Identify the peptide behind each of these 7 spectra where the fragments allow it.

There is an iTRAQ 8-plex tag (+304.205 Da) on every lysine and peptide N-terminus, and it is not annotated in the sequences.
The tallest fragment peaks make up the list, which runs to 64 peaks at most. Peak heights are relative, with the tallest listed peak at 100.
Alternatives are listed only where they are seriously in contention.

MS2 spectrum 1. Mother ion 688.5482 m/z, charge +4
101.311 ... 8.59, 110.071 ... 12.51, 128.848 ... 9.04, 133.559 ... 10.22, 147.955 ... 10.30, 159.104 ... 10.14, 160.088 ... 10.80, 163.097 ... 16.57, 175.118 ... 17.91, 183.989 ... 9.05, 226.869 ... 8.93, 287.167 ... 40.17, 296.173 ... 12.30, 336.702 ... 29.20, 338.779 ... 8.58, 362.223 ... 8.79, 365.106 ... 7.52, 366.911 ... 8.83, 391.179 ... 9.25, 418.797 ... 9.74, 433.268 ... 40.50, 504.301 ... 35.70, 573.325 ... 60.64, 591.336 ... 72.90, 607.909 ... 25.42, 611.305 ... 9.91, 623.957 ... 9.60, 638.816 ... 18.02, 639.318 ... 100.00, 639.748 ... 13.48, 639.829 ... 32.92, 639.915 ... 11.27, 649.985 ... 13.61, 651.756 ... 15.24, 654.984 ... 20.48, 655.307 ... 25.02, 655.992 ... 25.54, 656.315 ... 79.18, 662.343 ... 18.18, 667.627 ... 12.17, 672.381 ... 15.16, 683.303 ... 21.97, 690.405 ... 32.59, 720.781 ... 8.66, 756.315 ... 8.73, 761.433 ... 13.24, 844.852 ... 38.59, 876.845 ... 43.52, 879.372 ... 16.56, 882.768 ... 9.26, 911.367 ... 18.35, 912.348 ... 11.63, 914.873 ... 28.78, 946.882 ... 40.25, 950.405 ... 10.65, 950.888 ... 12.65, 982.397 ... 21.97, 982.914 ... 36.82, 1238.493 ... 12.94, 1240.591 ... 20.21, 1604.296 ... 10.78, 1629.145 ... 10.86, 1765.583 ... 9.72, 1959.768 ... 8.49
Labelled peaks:
imm. H 110.071
y(1) 175.118
b(1) 433.268
b(2) 504.301
b(3)-H2O 573.325
b(3) 591.336
y(10)++ 651.756
y(5) 683.303
b(4) 690.405
b(5) 761.433
y(14)-CH4SO++ 844.852
y(14)++ 876.845
y(16)-H3PO4++ 946.882
y(17)-H3PO4++ 982.397
Possible sequences:
* QASVAAS[Phospho]PTDHPNNM[Oxidation]M[Oxidation]SEYER, probability 0.98
Mods: phosphorylation on S7, oxidation on M15 and oxidation on M16
Chemical formula: C102[13C]7H172N32[15N]O44PS2
Measured neutral mass: 2750.164 Da

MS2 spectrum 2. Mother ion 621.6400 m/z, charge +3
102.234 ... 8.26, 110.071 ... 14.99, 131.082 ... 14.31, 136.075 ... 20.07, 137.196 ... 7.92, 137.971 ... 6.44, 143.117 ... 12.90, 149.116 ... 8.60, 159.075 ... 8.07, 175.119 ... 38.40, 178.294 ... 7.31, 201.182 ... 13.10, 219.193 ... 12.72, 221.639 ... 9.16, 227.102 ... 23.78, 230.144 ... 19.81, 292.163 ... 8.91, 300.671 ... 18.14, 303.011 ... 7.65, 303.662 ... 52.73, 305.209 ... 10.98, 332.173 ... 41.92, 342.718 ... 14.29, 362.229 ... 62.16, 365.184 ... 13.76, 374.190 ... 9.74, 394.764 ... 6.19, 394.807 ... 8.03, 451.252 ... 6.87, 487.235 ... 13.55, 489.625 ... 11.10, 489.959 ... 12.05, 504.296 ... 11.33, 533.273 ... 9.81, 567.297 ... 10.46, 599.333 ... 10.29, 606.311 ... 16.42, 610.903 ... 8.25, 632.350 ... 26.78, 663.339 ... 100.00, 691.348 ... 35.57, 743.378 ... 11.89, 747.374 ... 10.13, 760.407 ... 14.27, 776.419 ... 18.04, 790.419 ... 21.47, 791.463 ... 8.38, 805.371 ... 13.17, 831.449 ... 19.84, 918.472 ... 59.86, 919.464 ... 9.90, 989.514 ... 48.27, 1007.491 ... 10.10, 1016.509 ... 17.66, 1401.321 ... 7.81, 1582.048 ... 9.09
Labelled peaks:
internal AS 159.075
y(1) 175.119
tag ion 305.209
b(1) 362.229
y(4)-H3PO4 504.296
b(3) 606.311
y(5)-H3PO4 632.350
b(4) 663.339
y(6)-H3PO4 760.407
b(5) 776.419
y(7)-H3PO4 831.449
y(8)-H3PO4 918.472
y(9)-H3PO4 989.514
Possible sequences:
* GPM[Oxidation]GLASAQQS[Phospho]FLR, probability 0.99
Mods: oxidation on M3 and phosphorylation on S11
Chemical formula: C70[13C]7H128N22[15N]O26PS
Measured neutral mass: 1861.898 Da

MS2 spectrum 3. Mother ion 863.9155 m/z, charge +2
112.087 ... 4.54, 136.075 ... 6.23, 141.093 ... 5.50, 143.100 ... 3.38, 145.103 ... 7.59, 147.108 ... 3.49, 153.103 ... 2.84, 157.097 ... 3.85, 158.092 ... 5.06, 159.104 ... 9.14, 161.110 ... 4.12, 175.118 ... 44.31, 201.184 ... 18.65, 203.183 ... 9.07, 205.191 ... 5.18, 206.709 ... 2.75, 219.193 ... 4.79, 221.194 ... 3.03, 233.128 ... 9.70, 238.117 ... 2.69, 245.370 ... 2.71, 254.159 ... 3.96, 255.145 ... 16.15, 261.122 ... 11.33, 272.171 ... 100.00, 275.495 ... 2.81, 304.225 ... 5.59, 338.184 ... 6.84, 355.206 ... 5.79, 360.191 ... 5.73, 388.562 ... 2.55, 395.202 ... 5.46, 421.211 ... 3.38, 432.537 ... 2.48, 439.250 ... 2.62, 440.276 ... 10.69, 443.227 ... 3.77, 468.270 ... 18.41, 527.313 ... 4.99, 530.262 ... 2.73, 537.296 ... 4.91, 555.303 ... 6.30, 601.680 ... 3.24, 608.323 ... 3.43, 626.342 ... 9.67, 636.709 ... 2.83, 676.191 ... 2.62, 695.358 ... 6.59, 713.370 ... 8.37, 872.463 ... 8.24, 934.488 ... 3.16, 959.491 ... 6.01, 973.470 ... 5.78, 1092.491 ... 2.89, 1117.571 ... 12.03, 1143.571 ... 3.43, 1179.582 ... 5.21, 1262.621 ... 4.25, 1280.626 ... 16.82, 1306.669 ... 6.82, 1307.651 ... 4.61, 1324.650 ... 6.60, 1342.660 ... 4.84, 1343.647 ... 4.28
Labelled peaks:
imm. R-NH3 112.087
imm. Y 136.075
y(1)-NH3 158.092
y(1) 175.118
internal PY-CO 233.128
y(2)-H2O 254.159
y(2)-NH3 255.145
internal PY 261.122
y(2) 272.171
y(3)-H3PO4 355.206
internal PYV 360.191
a(1) 440.276
b(1) 468.270
a(2) 527.313
b(2)-H2O 537.296
b(2) 555.303
b(3)-H2O 608.323
b(3) 626.342
b(4)-H2O 695.358
b(4) 713.370
Possible sequences:
* YSASPYVTTT[Phospho]PR, probability 0.90
Mods: phosphorylation on T10
Chemical formula: C67[13C]7H116N18[15N]O26P
Measured neutral mass: 1725.816 Da

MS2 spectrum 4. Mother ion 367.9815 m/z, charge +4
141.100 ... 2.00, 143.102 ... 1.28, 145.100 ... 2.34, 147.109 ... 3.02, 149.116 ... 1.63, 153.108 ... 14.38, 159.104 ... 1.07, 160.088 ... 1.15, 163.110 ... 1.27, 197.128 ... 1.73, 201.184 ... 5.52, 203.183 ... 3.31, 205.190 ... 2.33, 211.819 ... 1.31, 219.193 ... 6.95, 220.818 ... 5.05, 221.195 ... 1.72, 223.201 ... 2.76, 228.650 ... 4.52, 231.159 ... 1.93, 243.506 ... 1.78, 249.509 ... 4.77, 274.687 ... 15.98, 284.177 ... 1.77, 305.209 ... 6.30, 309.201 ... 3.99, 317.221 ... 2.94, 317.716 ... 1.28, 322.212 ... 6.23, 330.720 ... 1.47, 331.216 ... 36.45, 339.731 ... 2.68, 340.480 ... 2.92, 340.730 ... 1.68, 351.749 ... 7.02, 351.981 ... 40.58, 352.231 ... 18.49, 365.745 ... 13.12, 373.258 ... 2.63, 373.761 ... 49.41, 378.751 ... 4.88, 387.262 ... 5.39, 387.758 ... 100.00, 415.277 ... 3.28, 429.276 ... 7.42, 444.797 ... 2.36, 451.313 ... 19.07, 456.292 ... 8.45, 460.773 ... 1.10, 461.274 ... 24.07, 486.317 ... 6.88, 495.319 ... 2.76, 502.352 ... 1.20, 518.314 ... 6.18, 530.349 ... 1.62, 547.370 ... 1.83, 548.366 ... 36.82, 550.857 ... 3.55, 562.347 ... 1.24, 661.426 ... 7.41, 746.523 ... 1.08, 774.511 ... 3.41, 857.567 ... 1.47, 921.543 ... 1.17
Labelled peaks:
b(1)++ 231.159
y(2)++ 274.687
tag ion 305.209
b(3)-H2O++ 322.212
b(3)++ 331.216
parent-CH4SO++++ 351.981
parent-CH4SO++++ iso1 352.231
b(4)-H2O++ 378.751
b(4)++ 387.758
y(1) 451.313
b(5)++ 461.274
y(2) 548.366
b(3) 661.426
b(4) 774.511
b(5) 921.543
Possible sequences:
* RVTIM[Oxidation]PK, probability 0.95
Mods: oxidation on M5
Chemical formula: C51[13C]14H117N17[15N]2O16S
Measured neutral mass: 1467.897 Da

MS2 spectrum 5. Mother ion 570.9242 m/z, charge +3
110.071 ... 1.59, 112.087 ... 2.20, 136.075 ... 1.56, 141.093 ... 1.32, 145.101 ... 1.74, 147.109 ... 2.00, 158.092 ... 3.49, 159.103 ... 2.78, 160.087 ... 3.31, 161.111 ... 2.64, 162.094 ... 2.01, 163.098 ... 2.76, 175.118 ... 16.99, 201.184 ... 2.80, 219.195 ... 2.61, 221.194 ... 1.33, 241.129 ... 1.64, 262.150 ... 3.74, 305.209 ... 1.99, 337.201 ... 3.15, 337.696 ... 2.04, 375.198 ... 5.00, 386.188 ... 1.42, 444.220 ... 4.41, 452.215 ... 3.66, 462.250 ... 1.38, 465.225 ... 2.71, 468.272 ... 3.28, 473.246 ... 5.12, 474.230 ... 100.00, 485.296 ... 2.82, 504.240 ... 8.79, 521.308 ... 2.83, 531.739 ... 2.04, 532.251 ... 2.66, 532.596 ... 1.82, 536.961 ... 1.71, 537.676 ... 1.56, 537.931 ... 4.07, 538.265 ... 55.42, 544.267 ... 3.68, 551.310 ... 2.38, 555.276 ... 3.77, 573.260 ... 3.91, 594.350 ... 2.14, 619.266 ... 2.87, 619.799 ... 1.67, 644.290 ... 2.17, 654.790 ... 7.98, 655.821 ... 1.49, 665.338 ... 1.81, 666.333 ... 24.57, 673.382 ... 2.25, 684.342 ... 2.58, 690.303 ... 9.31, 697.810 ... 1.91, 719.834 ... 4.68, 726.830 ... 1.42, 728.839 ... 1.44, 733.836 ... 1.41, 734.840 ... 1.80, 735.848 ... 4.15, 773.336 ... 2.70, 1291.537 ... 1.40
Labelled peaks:
imm. R-NH3 112.087
imm. Y 136.075
y(1)-NH3 158.092
y(1) 175.118
tag ion 305.209
y(3) 375.198
internal DTRA 444.220
b(5)-H3PO4++ 462.250
y(8)-H2O++ 465.225
b(1) 468.272
y(8)++ 474.230
y(4) 504.240
y(9)++ 531.739
parent-H3PO4+++ 538.265
b(2)-H3PO4 551.310
b(7)-H3PO4++ 555.276
y(10)-H3PO4++ 573.260
y(5) 619.266
b(8)-H3PO4++ 619.799
b(3)-H3PO4 666.333
y(6) 690.303
b(10)-H3PO4++ 719.834
Possible sequences:
* YT[Phospho]DTRADEAER, probability 0.95
Mods: phosphorylation on T2
Chemical formula: C60[13C]7H108N20[15N]O29P
Measured neutral mass: 1709.751 Da

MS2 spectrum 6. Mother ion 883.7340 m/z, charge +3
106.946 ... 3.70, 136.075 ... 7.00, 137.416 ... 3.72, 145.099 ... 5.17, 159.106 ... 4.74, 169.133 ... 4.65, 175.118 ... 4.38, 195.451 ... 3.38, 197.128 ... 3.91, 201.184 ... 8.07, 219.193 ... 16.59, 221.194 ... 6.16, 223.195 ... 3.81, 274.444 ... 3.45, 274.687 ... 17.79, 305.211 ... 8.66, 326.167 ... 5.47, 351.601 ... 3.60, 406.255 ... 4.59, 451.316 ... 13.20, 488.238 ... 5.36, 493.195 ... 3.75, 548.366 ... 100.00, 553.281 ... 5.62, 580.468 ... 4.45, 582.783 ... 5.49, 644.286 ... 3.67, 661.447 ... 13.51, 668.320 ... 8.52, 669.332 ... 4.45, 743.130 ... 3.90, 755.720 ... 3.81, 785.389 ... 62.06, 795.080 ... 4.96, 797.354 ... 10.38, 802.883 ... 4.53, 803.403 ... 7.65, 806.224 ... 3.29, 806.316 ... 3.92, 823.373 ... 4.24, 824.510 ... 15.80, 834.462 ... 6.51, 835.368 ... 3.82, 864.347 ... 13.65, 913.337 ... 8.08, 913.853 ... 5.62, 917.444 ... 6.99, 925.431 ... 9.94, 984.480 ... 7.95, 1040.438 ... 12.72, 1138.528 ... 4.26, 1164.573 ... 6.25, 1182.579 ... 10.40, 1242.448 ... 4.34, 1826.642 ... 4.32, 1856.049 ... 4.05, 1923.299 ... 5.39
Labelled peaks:
imm. Y 136.075
y(2)++ 274.687
tag ion 305.211
b(1) 406.255
y(1) 451.316
y(2) 548.366
b(2) 553.281
y(3) 661.447
b(3) 668.320
b(4) 797.354
y(4) 824.510
b(5) 925.431
b(6) 1040.438
Possible sequences:
* TM[Oxidation]DEQDSDS[Phospho]SSGNAYLPK, probability 0.30
* TM[Oxidation]DEQDSDSSS[Phospho]GNAYLPK, probability 0.25
* TM[Oxidation]DEQDSDSS[Phospho]SGNAYLPK, probability 0.25
* TM[Oxidation]DEQDS[Phospho]DSSSGNAYLPK, probability 0.20
These differ only in where the modification sits.
Measured neutral mass: 2648.180 Da

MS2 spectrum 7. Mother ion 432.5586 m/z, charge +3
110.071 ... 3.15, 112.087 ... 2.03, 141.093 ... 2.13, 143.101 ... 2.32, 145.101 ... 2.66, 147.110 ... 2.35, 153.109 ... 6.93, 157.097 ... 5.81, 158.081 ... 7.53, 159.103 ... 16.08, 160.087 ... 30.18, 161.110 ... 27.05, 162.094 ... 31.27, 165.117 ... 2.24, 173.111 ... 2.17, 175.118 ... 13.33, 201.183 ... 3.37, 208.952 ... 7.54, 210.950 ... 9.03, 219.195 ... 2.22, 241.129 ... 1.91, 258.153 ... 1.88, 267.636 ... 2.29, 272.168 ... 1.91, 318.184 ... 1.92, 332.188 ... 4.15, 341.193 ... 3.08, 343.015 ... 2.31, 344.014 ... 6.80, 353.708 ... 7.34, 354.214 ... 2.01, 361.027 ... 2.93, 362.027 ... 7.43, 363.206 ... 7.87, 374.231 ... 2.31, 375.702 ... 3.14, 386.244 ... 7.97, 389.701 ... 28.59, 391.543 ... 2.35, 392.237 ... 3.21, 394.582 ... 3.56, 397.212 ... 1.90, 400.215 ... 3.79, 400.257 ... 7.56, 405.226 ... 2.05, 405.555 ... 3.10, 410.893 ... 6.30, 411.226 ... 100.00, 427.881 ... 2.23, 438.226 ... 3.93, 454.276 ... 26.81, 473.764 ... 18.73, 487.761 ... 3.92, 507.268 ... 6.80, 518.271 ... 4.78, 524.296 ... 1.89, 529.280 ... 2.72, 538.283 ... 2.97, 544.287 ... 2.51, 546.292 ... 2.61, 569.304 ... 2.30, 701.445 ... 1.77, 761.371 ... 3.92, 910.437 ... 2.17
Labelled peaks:
imm. R-NH3 112.087
y(1) 175.118
y(2)-CH4SO 258.153
b(3)++ 332.188
b(4)++ 389.701
parent-CH4SO+++ 411.226
b(5)++ 438.226
y(4)-CH4SO 454.276
b(6)++ 487.761
b(2) 507.268
y(4) 518.271
y(5)-CH4SO 569.304
b(4)-NH3 761.371
Possible sequences:
* SDRDPVM[Oxidation]R, probability 0.90
Mods: oxidation on M7
Chemical formula: C45[13C]7H90N17[15N]O18S
Measured neutral mass: 1294.654 Da

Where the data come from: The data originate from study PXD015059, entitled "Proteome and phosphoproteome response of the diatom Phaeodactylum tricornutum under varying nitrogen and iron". Sample organism: Phaeodactylum tricornutum. Protease for the digest: trypsin. For these measurements the instrument was LTQ Orbitrap Velos.